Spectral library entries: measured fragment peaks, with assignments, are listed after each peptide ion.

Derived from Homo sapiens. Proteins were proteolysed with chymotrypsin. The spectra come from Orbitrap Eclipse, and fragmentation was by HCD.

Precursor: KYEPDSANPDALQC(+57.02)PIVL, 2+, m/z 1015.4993
126.054 11
129.102 19
133.042 11 imm. C(cam)
136.075 11 imm. Y
138.055 40
145.049 11
163.060 16
168.065 34
181.561 29
183.149 88
186.075 20
199.180 12
204.086 100
211.143 69
213.088 15
227.175 17
229.154 68
231.170 20 y2
242.150 11
284.123 19 PDA internal
289.095 27
310.213 34 PIV internal
356.221 12
371.174 73 C(+57.02)PI internal
397.206 11 PDAL internal
421.209 26 b3
441.307 46 y4
470.242 23 C(+57.02)PIV internal
485.197 20 PDSAN internal
525.266 19 PDALQ internal
594.756 16 b11²⁺
595.267 14
601.337 12 y5
633.291 15 b5
651.308 15 b12²⁺
685.301 20
697.281 13
791.352 30 b7
795.346 24 b14²⁺
856.346 13
870.372 11
881.400 12
887.387 23 b8-H2O
888.379 21 b8-NH3
895.438 11
905.401 76 b8
906.392 16
994.499 11
1000.464 11
1009.454 15
1117.476 24 b10
1188.518 52 b11
1273.610 12 a12
1284.561 15 b12-NH3
1301.595 58 b12
1318.634 13
1340.557 12
1396.712 13
1398.559 16
1412.641 18 b13-NH3
1429.653 55 b13
1520.660 40
1589.682 46 b14
1633.755 17
Match confidence: 99%

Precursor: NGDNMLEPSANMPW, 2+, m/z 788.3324
120.081 3
129.102 4
159.091 3 imm. W
166.086 2
181.556 5
181.576 3
188.070 4
200.103 6
205.097 10 y1
217.136 3 ML-CO internal
231.097 2
238.119 2
239.113 2
245.131 4 ML internal
246.091 2 NM internal
257.124 8
277.118 3
287.099 3 b3
302.150 100 y2
324.203 3
325.188 3
342.214 3
352.198 2
370.172 15 PSAN internal
379.170 2
384.115 3 b4-NH3
401.142 4 b4
425.215 10
433.192 7 y3
438.176 2
439.158 4
445.211 3
456.187 4
473.222 3
481.207 3
483.205 4
484.188 5
498.125 3
501.213 23 PSANM internal
515.156 6 b5-NH3
532.182 7 b5
583.222 5
604.311 10
611.209 2
612.245 4
628.243 4 b6-NH3
630.253 4
641.329 4
645.270 3 b6
681.291 2
712.258 2
739.275 2
740.263 3
757.285 8 b7-NH3
760.399 2
763.417 4
774.310 8 b7
785.330 3 y7-NH3
802.356 12 y7
916.493 8
1110.559 6
1126.444 2 b11-NH3
1143.473 4 b11
1207.615 30
Match confidence: 99%